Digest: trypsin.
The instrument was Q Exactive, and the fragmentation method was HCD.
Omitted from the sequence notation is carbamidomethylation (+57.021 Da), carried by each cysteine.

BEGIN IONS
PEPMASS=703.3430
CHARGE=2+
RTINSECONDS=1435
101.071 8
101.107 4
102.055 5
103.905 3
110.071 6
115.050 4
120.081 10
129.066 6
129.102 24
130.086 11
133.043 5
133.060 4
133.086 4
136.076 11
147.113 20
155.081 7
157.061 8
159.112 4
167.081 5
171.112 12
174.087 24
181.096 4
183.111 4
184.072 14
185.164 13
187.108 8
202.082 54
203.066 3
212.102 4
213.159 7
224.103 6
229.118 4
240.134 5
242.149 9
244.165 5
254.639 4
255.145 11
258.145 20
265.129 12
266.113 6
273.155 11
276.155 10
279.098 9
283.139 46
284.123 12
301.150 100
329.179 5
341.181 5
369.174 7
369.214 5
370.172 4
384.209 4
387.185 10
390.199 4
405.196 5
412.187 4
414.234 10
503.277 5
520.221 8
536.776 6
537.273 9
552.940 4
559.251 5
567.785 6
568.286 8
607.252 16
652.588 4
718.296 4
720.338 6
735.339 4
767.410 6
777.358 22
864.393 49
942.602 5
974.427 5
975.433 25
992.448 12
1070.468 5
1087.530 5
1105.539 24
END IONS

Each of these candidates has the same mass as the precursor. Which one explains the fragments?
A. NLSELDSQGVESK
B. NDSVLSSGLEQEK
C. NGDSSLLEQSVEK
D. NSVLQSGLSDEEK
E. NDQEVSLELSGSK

It is D, NSVLQSGLSDEEK. b and y ions that find a matching peak: 1 for A, 2 for B, 2 for C, 13 for D and 1 for E.

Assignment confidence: very high
Interpreted peaks: 147.113 y1, 276.155 y2, 405.196 y3, 520.221 y4, 607.252 y5, 720.338 y6, 777.358 y7, 864.393 y8, 992.448 y9, 1105.539 y10, 202.082 b2, 301.150 b3, 414.234 b4, 129.102 y1-H2O, 130.086 y1-NH3, 258.145 y2-H2O, 387.185 y3-H2O, 974.427 y9-H2O, 975.433 y9-NH3, 1087.530 y10-H2O, 184.072 b2-H2O, 283.139 b3-H2O, 284.123 b3-NH3, 174.087 a2, 273.155 a3, 159.112 internal-SV-CO, 171.112 internal-GL, 185.164 internal-VL-CO, 187.108 internal-SV, 203.066 internal-SD, 213.159 internal-VL, 242.149 internal-LQ, 329.179 internal-LQS, 101.071 imm Q, 101.107 imm K, 102.055 imm E